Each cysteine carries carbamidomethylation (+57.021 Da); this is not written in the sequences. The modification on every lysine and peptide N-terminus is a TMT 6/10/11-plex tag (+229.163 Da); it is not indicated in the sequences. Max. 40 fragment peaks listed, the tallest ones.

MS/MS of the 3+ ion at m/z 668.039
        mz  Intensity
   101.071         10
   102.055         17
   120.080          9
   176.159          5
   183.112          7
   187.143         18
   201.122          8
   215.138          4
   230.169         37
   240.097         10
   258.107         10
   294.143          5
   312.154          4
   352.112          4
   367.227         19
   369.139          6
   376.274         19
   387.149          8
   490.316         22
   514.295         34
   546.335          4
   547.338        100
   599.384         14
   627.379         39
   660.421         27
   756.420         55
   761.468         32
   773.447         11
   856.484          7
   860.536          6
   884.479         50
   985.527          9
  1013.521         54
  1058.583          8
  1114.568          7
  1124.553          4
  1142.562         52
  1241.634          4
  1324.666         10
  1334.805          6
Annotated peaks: 376.274 y1, 490.316 y2, 547.338 y3, 660.421 y4, 761.468 y5, 860.536 y6, 367.227 b1, 514.295 b2, 627.379 b3, 756.420 b4, 884.479 b5, 1013.521 b6, 1142.562 b7, 1241.634 b8, 1124.553 b7-H2O, 1324.666 b9-H2O, 599.384 a3, 856.484 a5, 985.527 a6, 1114.568 a7, 183.112 int. VT-H2O, 187.143 int. TI-CO, 201.122 int. VT, 215.138 int. TI, 240.097 int. EQ-H2O, 258.107 int. EQ, 369.139 int. EQE-H2O, 387.149 int. EQE, 101.071 imm. Q, 102.055 imm. E, 120.080 imm. F, 230.169 intact tag
Assignment: HFIEQEEVTIGNK
Reliability: 99%
PTMs: only the fixed ones; Backbone bonds with an ion: 12 of 12; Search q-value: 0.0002; Measured neutral mass: 2001.095 Da; Stretches of unproven order: none

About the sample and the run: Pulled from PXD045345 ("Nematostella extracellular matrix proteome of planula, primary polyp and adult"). The biological material was derived from Nematostella vectensis. Recorded for this sample: material: decellularized mesoglea (extracellular matrix). Digestion: trypsin. Instrument = Q Exactive.